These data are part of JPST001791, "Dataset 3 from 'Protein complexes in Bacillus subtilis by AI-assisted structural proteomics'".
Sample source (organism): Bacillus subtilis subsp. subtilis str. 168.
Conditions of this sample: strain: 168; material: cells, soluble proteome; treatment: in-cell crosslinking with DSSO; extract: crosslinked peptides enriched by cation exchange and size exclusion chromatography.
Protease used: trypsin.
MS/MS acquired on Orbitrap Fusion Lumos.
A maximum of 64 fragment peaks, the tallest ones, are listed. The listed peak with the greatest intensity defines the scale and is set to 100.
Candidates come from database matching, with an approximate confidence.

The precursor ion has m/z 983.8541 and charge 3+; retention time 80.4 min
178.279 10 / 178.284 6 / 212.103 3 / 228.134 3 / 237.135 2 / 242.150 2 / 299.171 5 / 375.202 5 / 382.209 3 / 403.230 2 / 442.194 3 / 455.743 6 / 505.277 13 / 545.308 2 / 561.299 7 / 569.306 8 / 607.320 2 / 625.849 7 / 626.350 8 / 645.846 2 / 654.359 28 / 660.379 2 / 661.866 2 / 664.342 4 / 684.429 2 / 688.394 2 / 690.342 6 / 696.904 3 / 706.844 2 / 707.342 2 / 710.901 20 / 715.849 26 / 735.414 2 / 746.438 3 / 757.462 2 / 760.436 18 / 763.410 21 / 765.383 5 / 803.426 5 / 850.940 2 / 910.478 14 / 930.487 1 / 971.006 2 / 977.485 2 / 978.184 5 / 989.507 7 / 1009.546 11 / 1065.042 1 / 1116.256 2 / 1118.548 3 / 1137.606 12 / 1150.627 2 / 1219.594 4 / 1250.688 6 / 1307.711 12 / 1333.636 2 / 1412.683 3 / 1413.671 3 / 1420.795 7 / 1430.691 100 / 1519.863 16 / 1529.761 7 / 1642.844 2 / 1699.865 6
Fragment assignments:
y3: 403.230
y5: 561.299
y6: 690.342
y7: 803.426
y8: 989.507
y9: 1118.548
y10: 1219.594
y11: 1333.636
y12: 1430.691
y12²⁺: 715.849
y13: 1529.761
y13²⁺: 765.383
y14: 1642.844
y15: 1699.865
y17²⁺: 971.006
b2: 237.135
b5: 607.320
b6: 664.342
b7: 763.410
b7²⁺: 382.209
b8: 910.478
b8²⁺: 455.743
b9: 1009.546
b9²⁺: 505.277
b10: 1137.606
b10²⁺: 569.306
b11: 1250.688
b11²⁺: 625.849
b12: 1307.711
b12²⁺: 654.359
b13: 1420.795
b13²⁺: 710.901
b14: 1519.863
b14²⁺: 760.436
y12-H2O: 1412.683
y12-NH3: 1413.671
y12-H2O²⁺: 706.844
y12-NH3²⁺: 707.342
b12-NH3²⁺: 645.846
a7: 735.414
precursor-NH3³⁺: 978.184
int. PN: 212.103
int. VQ: 228.134
int. LQ: 242.150
int. LQG: 299.171
int. FVQ: 375.202
int. PNTE: 442.194
b11²⁺ isotope: 626.350
First choice: HVELQGVFVQIGLVPNTEWLEGTVER
Confidence: 99%
Molecular formula: C134H209N35O40; Mass error: +0.3 ppm; Intensity explained: 91%; Backbone bonds with an ion: 19 of 25; Organism: Bacillus subtilis; Measured neutral mass: 2948.540 Da; Residues whose order the peaks leave open: H1-V2, E3-Q5, G22-T23, V24-R26